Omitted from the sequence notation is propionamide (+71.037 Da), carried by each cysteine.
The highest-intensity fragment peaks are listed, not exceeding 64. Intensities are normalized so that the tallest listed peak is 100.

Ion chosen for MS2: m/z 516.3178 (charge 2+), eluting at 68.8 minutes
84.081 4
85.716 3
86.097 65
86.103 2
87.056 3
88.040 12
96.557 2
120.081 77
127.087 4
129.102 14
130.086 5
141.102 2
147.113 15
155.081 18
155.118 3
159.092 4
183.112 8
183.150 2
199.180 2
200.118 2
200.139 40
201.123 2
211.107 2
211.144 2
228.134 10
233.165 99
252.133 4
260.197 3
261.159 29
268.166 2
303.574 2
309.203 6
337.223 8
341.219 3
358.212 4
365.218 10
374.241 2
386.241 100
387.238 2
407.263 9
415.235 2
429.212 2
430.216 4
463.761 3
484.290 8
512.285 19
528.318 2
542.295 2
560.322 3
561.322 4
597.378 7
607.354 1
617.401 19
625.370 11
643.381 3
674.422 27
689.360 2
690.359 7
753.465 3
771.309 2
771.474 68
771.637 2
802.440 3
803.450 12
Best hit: FLPGPLFLK [99%]
Monoisotopic mass: 1030.6215 Da
Mass error: -0.5 ppm
Intensity explained: 79%
Backbone bonds with an ion: 7 of 8
Identified fragments: 84.08 -> imm(K-17) | 86.10 -> imm(L/I) | 120.08 -> imm(F) | 127.09 -> int(PG-28) | 129.10 -> y(1)-18 | 130.09 -> y(1)-17 | 147.11 -> y(1) | 155.08 -> int(PG) | 183.15 -> int(LP-28) | 211.14 -> int(LP) | 233.17 -> a(2) | 252.13 -> int(PGP) | 260.20 -> y(2) | 261.16 -> b(2) | 268.17 -> int(LPG) | 309.20 -> y(5)^2 | 358.21 -> b(3) | 365.22 -> int(LPGP) | 386.24 -> y(7)^2 | 387.24 -> a(4) | 407.26 -> y(3) | 415.24 -> b(4) | 484.29 -> a(5) | 512.29 -> b(5) | 597.38 -> a(6) | 607.35 -> b(6)-18 | 617.40 -> y(5) | 625.37 -> b(6) | 674.42 -> y(6) | 771.47 -> y(7)
Looks chimeric with: NLLEWLNK, 2+, precursor 515.29. Ions: 228.13 -> b(2) | 341.22 -> b(3) | 374.24 -> y(3) | 560.32 -> y(4) | 689.36 -> y(5) | 802.44 -> y(6)

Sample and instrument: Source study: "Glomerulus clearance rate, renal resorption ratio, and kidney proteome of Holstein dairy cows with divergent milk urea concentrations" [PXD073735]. Derived from Bos taurus. Digestion: trypsin. Data acquired on Q Exactive HF.